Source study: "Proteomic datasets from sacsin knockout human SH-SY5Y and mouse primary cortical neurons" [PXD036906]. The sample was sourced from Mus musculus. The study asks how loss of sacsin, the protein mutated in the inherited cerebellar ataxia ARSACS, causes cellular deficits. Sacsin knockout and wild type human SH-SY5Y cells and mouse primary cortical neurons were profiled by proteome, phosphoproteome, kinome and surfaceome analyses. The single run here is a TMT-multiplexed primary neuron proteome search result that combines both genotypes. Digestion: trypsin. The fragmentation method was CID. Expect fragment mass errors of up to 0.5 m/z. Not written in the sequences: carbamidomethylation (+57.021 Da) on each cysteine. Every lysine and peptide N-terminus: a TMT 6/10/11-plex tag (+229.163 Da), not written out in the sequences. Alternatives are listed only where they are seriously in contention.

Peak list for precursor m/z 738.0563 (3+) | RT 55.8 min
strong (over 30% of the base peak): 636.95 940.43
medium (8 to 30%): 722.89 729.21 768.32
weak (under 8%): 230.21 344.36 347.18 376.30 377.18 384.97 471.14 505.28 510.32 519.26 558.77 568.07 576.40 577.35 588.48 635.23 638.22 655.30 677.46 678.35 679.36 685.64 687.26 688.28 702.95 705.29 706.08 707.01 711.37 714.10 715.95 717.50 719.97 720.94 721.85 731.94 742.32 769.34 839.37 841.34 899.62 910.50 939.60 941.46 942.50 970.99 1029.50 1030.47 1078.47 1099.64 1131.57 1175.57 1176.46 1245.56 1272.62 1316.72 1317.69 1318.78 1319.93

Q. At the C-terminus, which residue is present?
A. R = arginine.

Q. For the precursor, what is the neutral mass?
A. 2211.147 Da. Working: subtract the proton mass 1.00728 from the m/z, then multiply by 3.

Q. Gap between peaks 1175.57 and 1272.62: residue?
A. Delta = 97.05; match: proline (P) (residue mass 97.05).

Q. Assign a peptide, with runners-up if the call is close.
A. GPSPSSPTPPPAAAPAEQAPR - 99%

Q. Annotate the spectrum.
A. [(588.48, "y12++"), (636.95, "y13++"), (722.89, "b14++"), (731.94, "prec-H2O+++"), (742.32, "b6+"), (768.32, "y7+"), (769.34, "y7+ isotope"), (940.43, "b8+"), (941.46, "b8+ isotope"), (1078.47, "y11+"), (1175.57, "y12+"), (1176.46, "y12+ isotope"), (1272.62, "y13+")]

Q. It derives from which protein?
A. Glucocorticoid-induced transcript 1 protein (Glcci1, Q8K3I9), residues 94 to 114.

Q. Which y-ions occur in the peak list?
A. y7, y11, y12 and y13.

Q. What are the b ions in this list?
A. b6, b8 and b14.